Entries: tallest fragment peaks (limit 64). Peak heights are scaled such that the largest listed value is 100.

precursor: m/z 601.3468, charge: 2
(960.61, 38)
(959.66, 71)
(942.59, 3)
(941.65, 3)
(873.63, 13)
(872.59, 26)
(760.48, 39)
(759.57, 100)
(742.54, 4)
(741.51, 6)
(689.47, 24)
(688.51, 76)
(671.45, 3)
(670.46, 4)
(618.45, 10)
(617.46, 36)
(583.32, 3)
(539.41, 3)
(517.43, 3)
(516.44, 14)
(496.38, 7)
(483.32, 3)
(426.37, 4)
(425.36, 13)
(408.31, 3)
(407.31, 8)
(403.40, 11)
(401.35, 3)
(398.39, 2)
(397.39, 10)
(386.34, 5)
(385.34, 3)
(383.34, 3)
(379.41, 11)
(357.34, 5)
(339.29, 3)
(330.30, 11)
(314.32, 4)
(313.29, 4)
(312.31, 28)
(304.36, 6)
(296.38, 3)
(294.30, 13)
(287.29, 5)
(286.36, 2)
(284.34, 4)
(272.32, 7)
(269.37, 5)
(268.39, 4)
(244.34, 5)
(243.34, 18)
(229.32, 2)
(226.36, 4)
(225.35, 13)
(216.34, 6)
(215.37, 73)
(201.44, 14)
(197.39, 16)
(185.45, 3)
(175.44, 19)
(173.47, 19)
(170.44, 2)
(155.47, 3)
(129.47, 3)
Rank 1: ELSLAATLVER - confident
Formula: C52H92N14O18
Calculated mass: 1200.6714 Da
Precursor error: +6.4 ppm
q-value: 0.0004
Protein: Acetyl-CoA carboxylase, putative (Tb08.10K10.720, Q57YR7)
Location: 2062-2072
Species: Trypanosoma brucei
Observed mass: 1200.679 Da
Residues the ladder does not order: E1-L2, E10-R11
Explained peaks: {"215.37": "a2", "225.35": "b2-H2O", "243.34": "b2", "286.36": "y2-H2O", "287.29": "y2-NH3", "304.36": "y2", "312.31": "b3-H2O", "330.30": "b3", "385.34": "y3-H2O", "386.34": "y3-NH3", "403.40": "y3", "425.36": "b4-H2O", "496.38": "b5-H2O", "516.44": "y4", "517.43": "y4 isotope", "617.46": "y5", "618.45": "y5 isotope", "670.46": "y6-H2O", "688.51": "y6", "689.47": "y6 isotope", "741.51": "y7-H2O", "759.57": "y7", "760.48": "y7 isotope", "872.59": "y8", "873.63": "y8 isotope", "941.65": "y9-H2O", "959.66": "y9", "960.61": "y9 isotope"}

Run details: The sample was prepared from Trypanosoma brucei. Sample details: strain: procyclic form 29-13; material: mitochondrial extract; extract: streptavidin pulldown of biotinylated proteins; genotype: RESC8-TurboID, RESC14 RNAi. Proteins were digested with trypsin. MS instrument: Orbitrap Fusion Lumos | fragmentation: HCD. Expect fragment mass errors of up to 0.5 m/z.